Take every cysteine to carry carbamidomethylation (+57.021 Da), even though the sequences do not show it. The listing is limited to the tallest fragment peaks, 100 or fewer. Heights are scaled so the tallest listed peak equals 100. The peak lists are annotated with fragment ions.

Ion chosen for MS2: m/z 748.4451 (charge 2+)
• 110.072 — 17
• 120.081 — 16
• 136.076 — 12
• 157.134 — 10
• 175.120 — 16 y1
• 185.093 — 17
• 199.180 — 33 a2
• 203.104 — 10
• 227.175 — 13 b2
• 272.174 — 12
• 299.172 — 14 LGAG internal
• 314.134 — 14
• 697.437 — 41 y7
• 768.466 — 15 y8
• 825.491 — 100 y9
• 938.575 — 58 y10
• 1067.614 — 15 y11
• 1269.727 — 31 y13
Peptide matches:
#1 LLTTELGAGPLALAR (confidence 99%)
Mods: none; Molecular formula: C67H118N18O20; Calculated mass: 1494.8770 Da; Share of listed intensity explained: 76%; Bond coverage: 7 of 14; Observed mass: 1494.876 Da; Residues whose order the peaks leave open: G9-A14

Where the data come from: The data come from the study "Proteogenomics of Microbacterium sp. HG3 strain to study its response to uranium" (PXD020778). Sample species: Microbacterium sp. Conditions of this sample: strain: HG3. Enzymatic digestion was performed using trypsin. For these measurements the instrument was Q Exactive HF.